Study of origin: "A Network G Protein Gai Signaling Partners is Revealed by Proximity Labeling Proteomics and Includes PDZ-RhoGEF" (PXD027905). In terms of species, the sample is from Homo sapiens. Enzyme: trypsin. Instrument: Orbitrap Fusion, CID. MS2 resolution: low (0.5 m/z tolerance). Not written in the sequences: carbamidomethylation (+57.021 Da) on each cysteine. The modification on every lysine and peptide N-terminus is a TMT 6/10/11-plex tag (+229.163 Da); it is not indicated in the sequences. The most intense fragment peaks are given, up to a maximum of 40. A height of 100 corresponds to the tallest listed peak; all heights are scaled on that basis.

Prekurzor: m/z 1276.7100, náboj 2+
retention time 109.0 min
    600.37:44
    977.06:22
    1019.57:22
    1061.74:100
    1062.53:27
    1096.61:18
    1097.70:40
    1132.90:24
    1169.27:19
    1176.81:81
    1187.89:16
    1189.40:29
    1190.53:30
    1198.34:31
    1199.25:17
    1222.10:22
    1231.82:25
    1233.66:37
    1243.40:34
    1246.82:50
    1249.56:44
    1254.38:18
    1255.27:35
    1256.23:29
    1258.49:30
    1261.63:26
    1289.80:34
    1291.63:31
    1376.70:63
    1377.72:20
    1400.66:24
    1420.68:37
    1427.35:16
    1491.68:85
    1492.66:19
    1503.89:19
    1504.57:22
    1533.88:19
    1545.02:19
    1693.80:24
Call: QLEYQQLEDDKLSQK
Estimated confidence: secure, 99%
Formula: C104[13C]12H189N24[15N]3O36
Calculated monoisotopic mass: 2551.4102 Da
Error: -1.9 ppm
Explained intensity: 44%
Backbone bonds with an ion: 6 of 14
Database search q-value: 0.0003
From protein: Band 4.1-like protein 3 (EPB41L3, Q9Y2J2)
Protein positions: 76-90
Species: Homo sapiens
Observed mass: 2551.405 Da
Order not shown by the fragments: Q1-E3, Y4-Q6, K11-K15
Identified fragments:
| m/z | ion |
|---|---|
| 600.37 | b3 |
| 977.06 | y12 2+ |
| 1019.57 | b6 |
| 1061.74 | y5 |
| 1176.81 | y6 |
| 1261.63 | b8 |
| 1291.63 | y7 |
| 1376.70 | b9 |
| 1377.72 | b9 13C |
| 1420.68 | y8 |
| 1491.68 | b10 |
| 1492.66 | b10 13C |
| 1533.88 | y9 |